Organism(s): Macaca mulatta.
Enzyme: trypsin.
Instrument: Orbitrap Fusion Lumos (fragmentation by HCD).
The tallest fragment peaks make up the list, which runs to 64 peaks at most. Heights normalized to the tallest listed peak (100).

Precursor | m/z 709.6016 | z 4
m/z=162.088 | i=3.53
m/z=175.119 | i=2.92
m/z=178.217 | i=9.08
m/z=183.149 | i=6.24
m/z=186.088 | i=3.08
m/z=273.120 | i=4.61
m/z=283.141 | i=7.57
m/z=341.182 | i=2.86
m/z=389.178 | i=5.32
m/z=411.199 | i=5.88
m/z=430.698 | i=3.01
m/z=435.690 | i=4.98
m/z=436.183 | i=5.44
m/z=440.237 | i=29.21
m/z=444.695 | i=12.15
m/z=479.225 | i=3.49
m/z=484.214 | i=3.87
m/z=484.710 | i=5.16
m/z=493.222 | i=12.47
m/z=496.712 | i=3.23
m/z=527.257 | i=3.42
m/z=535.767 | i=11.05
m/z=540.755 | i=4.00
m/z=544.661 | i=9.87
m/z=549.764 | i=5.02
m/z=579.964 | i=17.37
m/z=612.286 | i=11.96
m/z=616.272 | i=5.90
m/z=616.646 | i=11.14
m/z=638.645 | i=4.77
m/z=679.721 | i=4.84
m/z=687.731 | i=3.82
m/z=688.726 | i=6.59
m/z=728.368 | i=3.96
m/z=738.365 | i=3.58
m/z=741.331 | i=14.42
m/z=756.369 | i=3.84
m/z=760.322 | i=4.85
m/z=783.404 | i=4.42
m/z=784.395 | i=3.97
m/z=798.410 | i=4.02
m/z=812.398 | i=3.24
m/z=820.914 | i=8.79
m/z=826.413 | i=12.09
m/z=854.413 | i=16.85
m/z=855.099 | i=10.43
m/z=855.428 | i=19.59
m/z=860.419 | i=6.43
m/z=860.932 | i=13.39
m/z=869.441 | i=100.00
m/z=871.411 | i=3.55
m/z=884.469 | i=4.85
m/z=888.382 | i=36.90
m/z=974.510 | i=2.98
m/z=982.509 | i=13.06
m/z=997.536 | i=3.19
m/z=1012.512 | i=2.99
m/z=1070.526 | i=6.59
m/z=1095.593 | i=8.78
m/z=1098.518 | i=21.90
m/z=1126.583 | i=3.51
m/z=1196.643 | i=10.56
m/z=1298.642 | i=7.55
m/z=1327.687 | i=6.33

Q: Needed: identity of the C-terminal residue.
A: It is arginine (R).

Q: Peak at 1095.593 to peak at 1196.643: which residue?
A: The spacing comes out at 101.050. That corresponds to threonine (T), residue mass 101.048.

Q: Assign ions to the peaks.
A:
175.119	y1
186.088	GQ internal
273.120	b3
283.141	PGQ internal
411.199	PGQQ internal
435.690	b8-H2O 2+
436.183	b8-NH3 2+
440.237	y4
444.695	b8 2+
484.214	b9-H2O 2+
484.710	b9-NH3 2+
493.222	b9 2+
540.755	b10-H2O 2+
549.764	b10 2+
579.964	y16 3+
612.286	y6
728.368	y13 2+
741.331	y7
760.322	b7
783.404	y14-H2O 2+
812.398	y15-NH3 2+
820.914	y15 2+
854.413	y8
855.099	y23 3+
855.428	y23 3+ 13C
860.932	y16-NH3 2+
869.441	y16 2+
888.382	b8
974.510	y18 2+
982.509	y9
1070.526	a10
1095.593	y10
1098.518	b10
1196.643	y11
1327.687	y12

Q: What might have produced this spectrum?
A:
1. SGQSEDRQPLPGQQMTLKIEGDHGAR	98%

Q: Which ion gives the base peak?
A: m/z 869.441 is due to y16 2+, that is, the last 16 residues (PGQQMTLKIEGDHGAR), charge 2+.